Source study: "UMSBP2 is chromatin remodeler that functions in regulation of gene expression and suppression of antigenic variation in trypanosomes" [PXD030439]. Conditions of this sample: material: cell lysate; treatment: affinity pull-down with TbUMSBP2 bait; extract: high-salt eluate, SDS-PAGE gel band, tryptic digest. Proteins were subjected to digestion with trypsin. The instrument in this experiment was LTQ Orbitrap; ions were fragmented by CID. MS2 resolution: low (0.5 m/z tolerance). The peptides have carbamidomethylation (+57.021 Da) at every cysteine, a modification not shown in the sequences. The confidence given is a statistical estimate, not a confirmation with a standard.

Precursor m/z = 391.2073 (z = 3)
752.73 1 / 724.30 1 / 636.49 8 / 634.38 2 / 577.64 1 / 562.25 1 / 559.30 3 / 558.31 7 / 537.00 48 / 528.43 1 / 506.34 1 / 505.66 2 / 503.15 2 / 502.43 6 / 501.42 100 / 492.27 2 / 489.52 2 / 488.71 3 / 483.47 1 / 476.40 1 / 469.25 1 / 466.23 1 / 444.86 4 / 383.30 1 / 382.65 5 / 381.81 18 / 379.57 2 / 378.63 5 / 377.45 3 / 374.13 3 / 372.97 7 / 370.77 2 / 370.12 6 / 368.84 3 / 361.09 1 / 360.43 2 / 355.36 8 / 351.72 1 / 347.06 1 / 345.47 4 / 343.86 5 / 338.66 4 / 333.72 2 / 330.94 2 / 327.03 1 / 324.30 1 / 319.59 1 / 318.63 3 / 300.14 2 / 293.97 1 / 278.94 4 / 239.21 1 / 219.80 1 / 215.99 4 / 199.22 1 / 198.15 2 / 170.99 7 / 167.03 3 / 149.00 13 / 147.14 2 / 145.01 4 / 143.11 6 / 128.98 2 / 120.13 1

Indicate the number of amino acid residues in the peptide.
10 amino acid residues.

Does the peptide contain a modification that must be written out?
Yes. Reportable: oxidation on M9.

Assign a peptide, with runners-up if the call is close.
VALDSKYTM[Oxidation]K
Conf.: 99%

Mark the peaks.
{"143.11": "a2", "170.99": "b2", "343.86": "y5^2+", "444.86": "y7^2+", "501.42": "y8^2+", "537.00": "y9^2+", "558.31": "y4", "559.30": "y4 isotope"}

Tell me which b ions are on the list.
b2.

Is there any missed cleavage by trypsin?
The chain stayed uncut after K6, which makes 1.

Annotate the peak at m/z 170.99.
m/z 170.99 is labelled b2, which refers to the first 2 residues (VA), charge 1+.